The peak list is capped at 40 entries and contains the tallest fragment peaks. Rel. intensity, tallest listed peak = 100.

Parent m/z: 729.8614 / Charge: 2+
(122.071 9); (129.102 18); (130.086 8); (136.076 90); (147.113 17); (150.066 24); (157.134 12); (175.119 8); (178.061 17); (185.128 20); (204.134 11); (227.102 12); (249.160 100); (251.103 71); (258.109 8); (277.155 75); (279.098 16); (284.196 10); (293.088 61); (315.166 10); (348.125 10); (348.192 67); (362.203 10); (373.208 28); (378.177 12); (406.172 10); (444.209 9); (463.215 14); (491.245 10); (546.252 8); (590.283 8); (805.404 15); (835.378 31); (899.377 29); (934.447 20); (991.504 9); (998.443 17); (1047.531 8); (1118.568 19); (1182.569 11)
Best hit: YIALVSTTM(+15.99)SNDK
P(correct): 99%
PTMs: oxidation on M9
Chemical formula: C62H103N15O23S
Precursor error: +0.7 ppm
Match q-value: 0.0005
Measured neutral mass: 1457.708 Da
Assignments:
(122.071 9) [unassigned]; (129.102 18) [y1-H2O]; (130.086 8) [y1-NH3]; (136.076 90) [immonium Y]; (147.113 17) [y1]; (150.066 24) [unassigned]; (157.134 12) [int. IA-CO]; (175.119 8) [unassigned]; (178.061 17) [unassigned]; (185.128 20) [int. IA]; (204.134 11) [unassigned]; (227.102 12) [unassigned]; (249.160 100) [a2]; (251.103 71) [unassigned]; (258.109 8) [unassigned]; (277.155 75) [b2]; (279.098 16) [unassigned]; (284.196 10) [int. ALV]; (293.088 61) [unassigned]; (315.166 10) [unassigned]; (348.125 10) [unassigned]; (348.192 67) [b3]; (362.203 10) [unassigned]; (373.208 28) [unassigned]; (378.177 12) [unassigned]; (406.172 10) [unassigned]; (444.209 9) [unassigned]; (463.215 14) [y4]; (491.245 10) [unassigned]; (546.252 8) [y5-CH4SO]; (590.283 8) [unassigned]; (805.404 15) [unassigned]; (835.378 31) [y8-CH4SO]; (899.377 29) [y8]; (934.447 20) [y9-CH4SO]; (991.504 9) [unassigned]; (998.443 17) [y9]; (1047.531 8) [y10-CH4SO]; (1118.568 19) [y11-CH4SO]; (1182.569 11) [y11]

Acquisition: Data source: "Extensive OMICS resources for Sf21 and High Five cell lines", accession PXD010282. Species listed for the study: Spodoptera frugiperda and Trichoplusia ni. Experimental condition: strain: Sf21; material: cells; extract: tryptic peptides, high pH reversed-phase prefractionated; method: MaxQuant Andromeda peak list, HCD FTMS. Digestion protease: trypsin. Fragment m/z values are singly charged equivalents where a charge could be assigned, and as recorded otherwise.